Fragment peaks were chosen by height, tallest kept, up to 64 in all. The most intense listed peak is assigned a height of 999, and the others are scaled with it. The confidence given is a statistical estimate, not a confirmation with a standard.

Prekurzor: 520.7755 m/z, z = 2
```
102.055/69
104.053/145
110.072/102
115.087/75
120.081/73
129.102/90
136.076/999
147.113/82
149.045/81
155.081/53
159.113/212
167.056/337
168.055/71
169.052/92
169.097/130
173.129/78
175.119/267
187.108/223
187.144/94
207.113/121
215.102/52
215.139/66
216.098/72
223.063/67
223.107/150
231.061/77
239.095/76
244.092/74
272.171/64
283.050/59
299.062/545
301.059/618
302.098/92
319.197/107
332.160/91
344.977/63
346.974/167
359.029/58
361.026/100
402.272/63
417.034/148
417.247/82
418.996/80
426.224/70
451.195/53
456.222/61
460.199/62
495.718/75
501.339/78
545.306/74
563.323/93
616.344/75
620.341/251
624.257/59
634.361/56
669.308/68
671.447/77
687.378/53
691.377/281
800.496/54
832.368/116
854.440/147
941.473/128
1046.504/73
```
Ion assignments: 120.081 [F immonium], 129.102 [y1-H2O], 136.076 [Y immonium], 147.113 [y1], 159.113 [a2], 169.097 [b2-H2O], 187.108 [b2], 319.197 [y3], 332.160 [b3-H2O], 545.306 [y5-H2O], 563.323 [y5], 620.341 [y6], 691.377 [y7], 854.440 [y8], 941.473 [y9]
Candidate sequences:
1) VSYAGPFTAK (prob. 99%)
Modifications: none | Chemical formula: C49H73N11O14 | Intensity explained: 36%

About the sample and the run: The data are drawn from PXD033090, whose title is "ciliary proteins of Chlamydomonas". Species of origin: Chlamydomonas reinhardtii. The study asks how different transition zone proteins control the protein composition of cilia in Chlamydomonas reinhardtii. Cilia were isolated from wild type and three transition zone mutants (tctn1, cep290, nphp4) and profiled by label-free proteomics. The sample: strain: 21gr (CC-1690, mt+); genotype: wild type; material: cilia. Proteins were digested with trypsin. The instrument was Q Exactive HF, and the fragmentation method was HCD.